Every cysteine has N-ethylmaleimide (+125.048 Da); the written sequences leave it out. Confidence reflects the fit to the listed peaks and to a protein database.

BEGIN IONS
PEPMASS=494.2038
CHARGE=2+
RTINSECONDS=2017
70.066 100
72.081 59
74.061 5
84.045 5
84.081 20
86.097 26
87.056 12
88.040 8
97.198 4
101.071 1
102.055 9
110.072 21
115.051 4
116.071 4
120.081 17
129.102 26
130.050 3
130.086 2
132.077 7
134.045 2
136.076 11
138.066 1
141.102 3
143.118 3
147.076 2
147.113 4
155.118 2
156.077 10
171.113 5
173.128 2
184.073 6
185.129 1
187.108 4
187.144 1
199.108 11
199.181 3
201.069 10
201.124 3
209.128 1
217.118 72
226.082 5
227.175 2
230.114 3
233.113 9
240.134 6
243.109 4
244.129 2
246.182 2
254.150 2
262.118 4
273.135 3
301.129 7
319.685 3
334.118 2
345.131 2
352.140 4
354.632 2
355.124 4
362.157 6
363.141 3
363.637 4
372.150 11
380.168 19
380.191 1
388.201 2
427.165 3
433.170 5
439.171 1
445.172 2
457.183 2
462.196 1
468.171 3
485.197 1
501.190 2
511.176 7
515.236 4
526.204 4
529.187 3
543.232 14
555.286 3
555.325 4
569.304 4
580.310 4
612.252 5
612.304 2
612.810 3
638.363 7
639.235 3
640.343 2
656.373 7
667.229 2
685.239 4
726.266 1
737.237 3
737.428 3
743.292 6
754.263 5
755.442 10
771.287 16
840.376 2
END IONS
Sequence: NQHYCPT 0.85; or none of these 0.15
Modifications: only the fixed ones
Chemical formula: C42H58N12O14S
Monoisotopic mass: 986.3916 Da
Matched intensity: 47%
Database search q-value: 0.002
Protein: Large ribosomal subunit protein uL15 (rpl-27a, Q9BKU5)
Protein positions: 66-72
Taxon: Caenorhabditis elegans
Precursor neutral mass: 986.393 Da
Termini: one end was not made by the enzyme
Order not shown by the fragments: N1-Q2, P6-T7
Fragment assignments: Imm-P = 70.066 | Imm-T = 74.061 | Imm-Q-17 = 84.045 | a1 = 87.056 | Imm-Q = 101.071 | y1-18 = 102.055 | Imm-H = 110.072 | Imm-Y = 136.076 | y2-18 = 199.108 | y2 = 217.118 | b2-17 = 226.082 | b2 = 243.109 | internal HY-28 = 273.135 | internal HY = 301.129 | b3-18 = 362.157 | b3-17 = 363.141 | b3 = 380.168 | y3-18 = 427.165 | y3 = 445.172 | prec-18(2+) = 485.197 | a4 = 515.236 | b4-17 = 526.204 | internal HYC = 529.187 | b4 = 543.232 | a5 = 743.292 | b5-17 = 754.263 | b5 = 771.287

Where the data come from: Biological source: Caenorhabditis elegans. Recorded for this sample: material: whole worms; genotype: wild type; time: day 5 of adulthood; extract: diGly (K-ε-GG) peptide enrichment; treatment: vector RNAi (control). The peptides result from digestion with trypsin. Instrument: Q Exactive HF, HCD.